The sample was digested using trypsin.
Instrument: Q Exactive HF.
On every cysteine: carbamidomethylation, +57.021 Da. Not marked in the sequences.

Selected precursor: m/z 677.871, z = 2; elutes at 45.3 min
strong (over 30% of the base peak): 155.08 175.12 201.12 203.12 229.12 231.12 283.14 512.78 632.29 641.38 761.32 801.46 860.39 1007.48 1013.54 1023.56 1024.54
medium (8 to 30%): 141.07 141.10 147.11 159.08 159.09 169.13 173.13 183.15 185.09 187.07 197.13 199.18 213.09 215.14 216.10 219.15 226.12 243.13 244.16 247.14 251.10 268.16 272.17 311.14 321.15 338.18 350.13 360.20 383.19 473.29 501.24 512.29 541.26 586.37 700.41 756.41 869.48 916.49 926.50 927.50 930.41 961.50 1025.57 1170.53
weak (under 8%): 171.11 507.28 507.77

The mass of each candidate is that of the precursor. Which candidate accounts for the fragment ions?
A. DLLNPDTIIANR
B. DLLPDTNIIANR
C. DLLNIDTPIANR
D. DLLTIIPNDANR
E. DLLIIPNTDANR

Answer B: DLLPDTNIIANR. b and y ions matched in the spectrum: 7 for A, 10 for B, 6 for C, 5 for D and 5 for E.

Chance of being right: 99%
Peak annotations:
ion	m/z
y1	175.12
a2	201.12
b2	229.12
y3	360.20
y4	473.29
y9++	507.28
int(PDTNI)	541.26
y5	586.37
y6	700.41
y7	801.46
y8	916.49
y9	1013.54
Looks chimeric with: MVVPGLDGAQIPR (2+), giving b2 231.12, y2 272.17, y6 641.38, y7 756.41, y8 869.48, y10 1023.56